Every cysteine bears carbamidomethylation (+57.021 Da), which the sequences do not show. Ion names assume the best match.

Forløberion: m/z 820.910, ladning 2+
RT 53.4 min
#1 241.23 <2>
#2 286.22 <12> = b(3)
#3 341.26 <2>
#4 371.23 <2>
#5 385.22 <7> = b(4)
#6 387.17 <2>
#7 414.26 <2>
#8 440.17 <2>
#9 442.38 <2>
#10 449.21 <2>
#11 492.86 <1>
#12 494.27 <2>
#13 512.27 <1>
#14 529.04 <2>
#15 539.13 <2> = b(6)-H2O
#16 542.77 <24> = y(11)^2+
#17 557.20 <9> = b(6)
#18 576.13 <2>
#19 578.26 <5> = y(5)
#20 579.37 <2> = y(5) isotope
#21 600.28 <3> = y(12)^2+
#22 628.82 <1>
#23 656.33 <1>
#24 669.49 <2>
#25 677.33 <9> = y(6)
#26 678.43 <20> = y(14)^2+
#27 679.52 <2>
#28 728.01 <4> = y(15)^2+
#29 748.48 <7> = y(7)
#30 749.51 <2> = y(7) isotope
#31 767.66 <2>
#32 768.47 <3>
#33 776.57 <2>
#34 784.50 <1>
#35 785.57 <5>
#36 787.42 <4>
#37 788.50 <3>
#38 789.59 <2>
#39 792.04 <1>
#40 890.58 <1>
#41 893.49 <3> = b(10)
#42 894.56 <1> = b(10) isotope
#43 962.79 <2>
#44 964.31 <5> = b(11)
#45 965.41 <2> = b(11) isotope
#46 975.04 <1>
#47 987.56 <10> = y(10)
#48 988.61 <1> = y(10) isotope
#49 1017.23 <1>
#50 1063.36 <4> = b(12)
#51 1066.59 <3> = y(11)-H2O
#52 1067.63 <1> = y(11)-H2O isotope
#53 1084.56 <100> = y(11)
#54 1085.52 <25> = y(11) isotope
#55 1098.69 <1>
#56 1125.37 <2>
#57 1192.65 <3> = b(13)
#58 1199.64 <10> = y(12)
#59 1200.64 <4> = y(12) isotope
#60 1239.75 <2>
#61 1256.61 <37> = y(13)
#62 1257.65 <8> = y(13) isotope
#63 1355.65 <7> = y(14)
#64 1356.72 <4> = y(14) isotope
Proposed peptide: DAVVGDPPAAAVETNSK (confidence 99%)
Matched intensity: 84%; Bond coverage: 10 of 16

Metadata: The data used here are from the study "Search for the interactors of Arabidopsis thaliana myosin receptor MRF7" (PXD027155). The material is from Arabidopsis thaliana. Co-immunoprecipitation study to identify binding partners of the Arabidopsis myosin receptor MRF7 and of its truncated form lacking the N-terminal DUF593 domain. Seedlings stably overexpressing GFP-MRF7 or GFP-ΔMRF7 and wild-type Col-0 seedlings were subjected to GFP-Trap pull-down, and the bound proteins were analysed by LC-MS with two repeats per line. Protease used: trypsin. Instrument: LTQ Orbitrap Velos; fragmentation: CID. Fragment masses are of low resolution, good to about 0.5 m/z.